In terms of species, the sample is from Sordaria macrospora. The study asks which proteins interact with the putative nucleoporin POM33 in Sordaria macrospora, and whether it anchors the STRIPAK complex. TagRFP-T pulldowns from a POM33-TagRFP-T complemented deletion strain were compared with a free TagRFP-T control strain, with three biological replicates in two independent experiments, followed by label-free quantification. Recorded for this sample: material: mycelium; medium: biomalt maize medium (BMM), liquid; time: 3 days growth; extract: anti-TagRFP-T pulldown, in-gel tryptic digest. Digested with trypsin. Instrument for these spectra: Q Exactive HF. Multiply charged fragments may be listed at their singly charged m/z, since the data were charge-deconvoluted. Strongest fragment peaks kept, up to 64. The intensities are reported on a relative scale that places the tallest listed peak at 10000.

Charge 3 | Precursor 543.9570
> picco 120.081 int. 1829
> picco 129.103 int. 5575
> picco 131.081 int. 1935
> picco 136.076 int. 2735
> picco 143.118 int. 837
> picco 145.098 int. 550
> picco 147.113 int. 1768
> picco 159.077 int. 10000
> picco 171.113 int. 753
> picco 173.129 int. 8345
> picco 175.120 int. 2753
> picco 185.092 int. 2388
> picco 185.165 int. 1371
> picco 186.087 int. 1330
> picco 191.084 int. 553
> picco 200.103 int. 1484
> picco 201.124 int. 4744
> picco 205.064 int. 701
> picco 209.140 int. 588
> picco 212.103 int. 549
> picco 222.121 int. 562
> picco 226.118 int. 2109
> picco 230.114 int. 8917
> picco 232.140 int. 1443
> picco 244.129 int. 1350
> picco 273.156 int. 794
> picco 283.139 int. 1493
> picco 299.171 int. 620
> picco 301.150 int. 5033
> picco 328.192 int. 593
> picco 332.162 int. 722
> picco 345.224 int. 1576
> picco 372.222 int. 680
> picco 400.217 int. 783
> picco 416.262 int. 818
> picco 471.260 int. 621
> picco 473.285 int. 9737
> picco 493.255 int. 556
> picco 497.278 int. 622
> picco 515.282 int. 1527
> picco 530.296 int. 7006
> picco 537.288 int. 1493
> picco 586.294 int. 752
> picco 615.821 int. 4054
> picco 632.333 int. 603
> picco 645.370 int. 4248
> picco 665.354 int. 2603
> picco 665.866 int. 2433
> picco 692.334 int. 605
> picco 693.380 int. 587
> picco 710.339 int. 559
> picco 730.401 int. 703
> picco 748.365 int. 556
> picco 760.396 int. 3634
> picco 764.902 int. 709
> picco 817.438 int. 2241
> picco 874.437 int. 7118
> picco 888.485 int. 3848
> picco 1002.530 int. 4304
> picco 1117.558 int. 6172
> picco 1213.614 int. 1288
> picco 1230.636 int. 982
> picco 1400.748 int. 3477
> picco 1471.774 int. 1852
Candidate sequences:
  TGAAVLDKNDTAGALGR: high
Modifications: none; Molecular formula: C67H116N22O25; Monoisotopic mass: 1628.8482 Da; Precursor error: +0.6 ppm; Explained intensity: 61%; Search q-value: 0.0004; Protein's organism: Sordaria macrospora
Peak annotations:
> picco 120.081 int. 1829 [?]
> picco 129.103 int. 5575 [?]
> picco 131.081 int. 1935 [a2]
> picco 136.076 int. 2735 [?]
> picco 143.118 int. 837 [internal-AV-CO]
> picco 145.098 int. 550 [?]
> picco 147.113 int. 1768 [?]
> picco 159.077 int. 10000 [b2]
> picco 171.113 int. 753 [internal-AV]
> picco 173.129 int. 8345 [?]
> picco 175.120 int. 2753 [y1]
> picco 185.092 int. 2388 [?]
> picco 185.165 int. 1371 [?]
> picco 186.087 int. 1330 [?]
> picco 191.084 int. 553 [?]
> picco 200.103 int. 1484 [internal-GAA]
> picco 201.124 int. 4744 [?]
> picco 205.064 int. 701 [?]
> picco 209.140 int. 588 [?]
> picco 212.103 int. 549 [b3-H2O]
> picco 222.121 int. 562 [?]
> picco 226.118 int. 2109 [?]
> picco 230.114 int. 8917 [b3]
> picco 232.140 int. 1443 [y2]
> picco 244.129 int. 1350 [internal-DK]
> picco 273.156 int. 794 [a4]
> picco 283.139 int. 1493 [b4-H2O]
> picco 299.171 int. 620 [internal-GAAV]
> picco 301.150 int. 5033 [b4]
> picco 328.192 int. 593 [y3-NH3]
> picco 332.162 int. 722 [?]
> picco 345.224 int. 1576 [y3]
> picco 372.222 int. 680 [a5]
> picco 400.217 int. 783 [b5]
> picco 416.262 int. 818 [y4]
> picco 471.260 int. 621 [?]
> picco 473.285 int. 9737 [y5]
> picco 493.255 int. 556 [b10 2+]
> picco 497.278 int. 622 [?]
> picco 515.282 int. 1527 [?]
> picco 530.296 int. 7006 [?]
> picco 537.288 int. 1493 [?]
> picco 586.294 int. 752 [?]
> picco 615.821 int. 4054 [y12 2+]
> picco 632.333 int. 603 [?]
> picco 645.370 int. 4248 [y7]
> picco 665.354 int. 2603 [y13 2+]
> picco 665.866 int. 2433 [?]
> picco 692.334 int. 605 [?]
> picco 693.380 int. 587 [?]
> picco 710.339 int. 559 [?]
> picco 730.401 int. 703 [?]
> picco 748.365 int. 556 [?]
> picco 760.396 int. 3634 [y8]
> picco 764.902 int. 709 [y16 2+]
> picco 817.438 int. 2241 [?]
> picco 874.437 int. 7118 [y9]
> picco 888.485 int. 3848 [?]
> picco 1002.530 int. 4304 [y10]
> picco 1117.558 int. 6172 [y11]
> picco 1213.614 int. 1288 [y12-NH3]
> picco 1230.636 int. 982 [y12]
> picco 1400.748 int. 3477 [y14]
> picco 1471.774 int. 1852 [y15]